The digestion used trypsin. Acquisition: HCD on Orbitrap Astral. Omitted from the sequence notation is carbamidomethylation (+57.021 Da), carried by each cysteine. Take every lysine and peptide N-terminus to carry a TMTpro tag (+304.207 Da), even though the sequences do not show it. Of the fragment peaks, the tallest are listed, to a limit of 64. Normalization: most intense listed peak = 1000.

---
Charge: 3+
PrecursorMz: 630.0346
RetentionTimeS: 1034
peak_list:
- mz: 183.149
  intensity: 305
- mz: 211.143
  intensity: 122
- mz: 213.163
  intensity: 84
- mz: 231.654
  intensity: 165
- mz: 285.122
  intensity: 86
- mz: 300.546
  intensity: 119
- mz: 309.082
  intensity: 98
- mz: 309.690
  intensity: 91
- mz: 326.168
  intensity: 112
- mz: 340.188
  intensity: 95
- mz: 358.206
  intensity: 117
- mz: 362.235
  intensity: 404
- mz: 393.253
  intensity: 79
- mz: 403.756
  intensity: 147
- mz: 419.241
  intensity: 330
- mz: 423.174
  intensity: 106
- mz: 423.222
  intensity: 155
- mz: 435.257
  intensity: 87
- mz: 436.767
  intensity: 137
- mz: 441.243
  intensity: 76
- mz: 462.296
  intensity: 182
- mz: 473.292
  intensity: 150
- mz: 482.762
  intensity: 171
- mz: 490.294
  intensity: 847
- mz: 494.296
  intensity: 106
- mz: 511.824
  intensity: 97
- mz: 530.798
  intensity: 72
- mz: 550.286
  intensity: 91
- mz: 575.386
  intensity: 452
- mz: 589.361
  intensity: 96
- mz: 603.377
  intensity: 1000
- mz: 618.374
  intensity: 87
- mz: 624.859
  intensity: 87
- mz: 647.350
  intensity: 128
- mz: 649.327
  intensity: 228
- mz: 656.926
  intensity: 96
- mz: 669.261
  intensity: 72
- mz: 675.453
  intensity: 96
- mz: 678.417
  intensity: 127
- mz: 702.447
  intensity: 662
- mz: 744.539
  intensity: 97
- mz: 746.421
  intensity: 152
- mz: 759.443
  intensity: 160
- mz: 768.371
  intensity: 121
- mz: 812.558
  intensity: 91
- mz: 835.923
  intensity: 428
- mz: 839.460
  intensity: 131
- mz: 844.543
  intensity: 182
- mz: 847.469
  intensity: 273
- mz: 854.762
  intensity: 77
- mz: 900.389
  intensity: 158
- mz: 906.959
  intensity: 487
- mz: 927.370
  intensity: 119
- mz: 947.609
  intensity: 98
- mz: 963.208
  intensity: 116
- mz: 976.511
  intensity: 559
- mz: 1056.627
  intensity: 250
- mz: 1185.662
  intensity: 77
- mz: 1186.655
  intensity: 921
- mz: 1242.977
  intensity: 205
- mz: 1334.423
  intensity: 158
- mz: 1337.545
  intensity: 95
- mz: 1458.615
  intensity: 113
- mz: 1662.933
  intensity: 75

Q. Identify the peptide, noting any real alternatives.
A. GQLVPLETVLDMLR (99%)

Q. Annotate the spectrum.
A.
603.38	b3
1186.66	y10
490.29	b2
702.45	b4
976.51	y8
575.39	a3
362.24	b1
419.24	y3
183.15	int PL-CO
847.47	y7
462.30	a2
746.42	y6
647.35	y5
211.14	int PL
340.19	int PLE

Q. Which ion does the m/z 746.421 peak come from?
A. At m/z 746.421 the ion is y6, which denotes the last 6 residues (VLDMLR), charge 1+.